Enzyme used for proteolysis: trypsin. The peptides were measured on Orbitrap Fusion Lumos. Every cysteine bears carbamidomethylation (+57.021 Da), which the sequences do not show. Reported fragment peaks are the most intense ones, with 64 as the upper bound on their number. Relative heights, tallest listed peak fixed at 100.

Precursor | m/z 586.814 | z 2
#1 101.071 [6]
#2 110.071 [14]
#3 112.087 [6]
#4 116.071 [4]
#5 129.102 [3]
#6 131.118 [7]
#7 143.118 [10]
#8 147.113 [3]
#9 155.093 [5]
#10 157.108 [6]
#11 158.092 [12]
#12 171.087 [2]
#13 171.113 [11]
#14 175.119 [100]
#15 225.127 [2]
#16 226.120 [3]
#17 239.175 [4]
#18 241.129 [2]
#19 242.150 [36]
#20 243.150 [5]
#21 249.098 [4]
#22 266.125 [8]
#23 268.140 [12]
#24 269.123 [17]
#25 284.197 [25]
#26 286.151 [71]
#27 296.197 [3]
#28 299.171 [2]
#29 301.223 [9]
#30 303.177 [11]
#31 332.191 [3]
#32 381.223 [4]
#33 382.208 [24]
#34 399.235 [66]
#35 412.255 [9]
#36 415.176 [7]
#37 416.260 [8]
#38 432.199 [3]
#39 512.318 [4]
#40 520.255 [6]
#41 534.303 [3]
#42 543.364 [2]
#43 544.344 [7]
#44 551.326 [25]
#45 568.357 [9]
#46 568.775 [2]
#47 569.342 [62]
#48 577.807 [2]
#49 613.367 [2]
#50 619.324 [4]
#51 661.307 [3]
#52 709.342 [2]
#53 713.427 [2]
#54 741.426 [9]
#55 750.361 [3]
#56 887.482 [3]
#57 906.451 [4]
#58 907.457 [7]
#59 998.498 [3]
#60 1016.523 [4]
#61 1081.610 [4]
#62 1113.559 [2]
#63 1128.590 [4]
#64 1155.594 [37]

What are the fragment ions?
immonium Q	101.071
immonium R-NH3	112.087
y(1)-H2O	157.108
y(1)-NH3	158.092
y(1)	175.119
QP internal	226.120
b(2)-H2O	268.140
b(2)-NH3	269.123
b(2)	286.151
b(3)-H2O	381.223
b(3)-NH3	382.208
b(3)	399.235
y(3)-NH3	415.176
y(3)	432.199
b(4)	512.318
precursor-H2O(2+)	577.807
b(5)	613.367
y(5)	661.307
a(6)	713.427
b(6)	741.426
y(7)	887.482
b(8)	998.498
y(8)	1016.523

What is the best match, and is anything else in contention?
RELLTQPCR
Confidence: confident, 99%
Other contenders: n/a